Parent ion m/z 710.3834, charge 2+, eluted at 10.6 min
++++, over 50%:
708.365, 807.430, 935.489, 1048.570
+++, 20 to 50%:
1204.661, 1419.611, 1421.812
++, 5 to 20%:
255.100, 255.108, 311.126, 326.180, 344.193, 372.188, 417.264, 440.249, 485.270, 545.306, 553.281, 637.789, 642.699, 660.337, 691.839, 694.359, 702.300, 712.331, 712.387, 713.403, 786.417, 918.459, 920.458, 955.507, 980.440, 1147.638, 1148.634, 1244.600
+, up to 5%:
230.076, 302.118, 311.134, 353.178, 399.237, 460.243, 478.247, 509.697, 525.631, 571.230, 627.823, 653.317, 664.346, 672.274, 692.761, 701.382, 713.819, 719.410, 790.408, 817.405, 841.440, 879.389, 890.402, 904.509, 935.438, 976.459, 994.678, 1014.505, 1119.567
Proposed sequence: (+57.02)-GTGVIQVYEIQR
Conf.: 0.70
Measured neutral mass: 1418.752 Da
Labelled peaks: y7 at 935.489, y5 at 708.365, y8 at 1048.570, y6 at 807.430, y10 at 1204.661, b4 at 372.188, y4 at 545.306, b3-H2O at 255.108, b5 at 485.270, b7 at 712.387, y9 at 1147.638, a4 at 344.193, y7-NH3 at 918.459, y6-NH3 at 790.408, y3-NH3 at 399.237, parent-H2O²⁺ at 701.382

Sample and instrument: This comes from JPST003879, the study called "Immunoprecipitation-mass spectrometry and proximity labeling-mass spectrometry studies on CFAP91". The sample under study is from Mus musculus. Experimental condition: method: nanoLC-MS/MS, timsTOF Pro. The peptides come from proteins digested with trypsin.